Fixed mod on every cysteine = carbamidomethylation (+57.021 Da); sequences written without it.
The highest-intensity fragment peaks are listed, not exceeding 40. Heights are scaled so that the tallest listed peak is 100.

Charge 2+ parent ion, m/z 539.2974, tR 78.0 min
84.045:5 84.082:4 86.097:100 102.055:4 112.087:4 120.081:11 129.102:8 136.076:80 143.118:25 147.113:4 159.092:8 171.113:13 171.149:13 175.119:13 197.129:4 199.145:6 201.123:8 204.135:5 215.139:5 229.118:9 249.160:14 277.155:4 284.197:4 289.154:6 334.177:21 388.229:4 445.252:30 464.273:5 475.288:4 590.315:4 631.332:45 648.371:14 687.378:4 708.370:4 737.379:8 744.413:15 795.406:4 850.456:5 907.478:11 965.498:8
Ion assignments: 175.119 is y1 +R, 388.229 is y4 +GVG, 445.252 is y5 +G, 631.332 is y6 +W, 744.413 is y7 +L, 907.478 is y8 +Y, 171.113 is b2 +GI, 334.177 is b3 +Y, 143.118 is a2, 249.160 is internal-IY-CO, 277.155 is internal-IY, 86.097 is imm(L/I), 112.087 is imm(R-NH3), 136.076 is imm(Y), 159.092 is imm(W)
Likeliest peptide: GIYLWGGVGR
Match confidence: very high, 98%
Alternatives: none close
Molecular formula: C51H76N14O12 | Theoretical neutral mass: 1076.5767 Da | Precursor error: +3.3 ppm | Explained intensity: 71% | Bond coverage: 6 of 9 | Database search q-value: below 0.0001 | Protein match: AFG1-family ATPase (Pden_1989, A1B3I7) | Location: 67-76 | Protein's organism: Paracoccus denitrificans | Residues the ladder does not order: G1-I2, G7-G9

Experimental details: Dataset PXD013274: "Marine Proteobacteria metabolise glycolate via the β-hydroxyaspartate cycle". The sample material stems from Paracoccus denitrificans PD1222. Conditions of this sample: strain: PD1222; material: cells; time: mid-exponential phase; extract: SDS lysate, tryptic peptides (SP3). Enzymatic digestion was performed using trypsin. Instrument of acquisition: Q Exactive.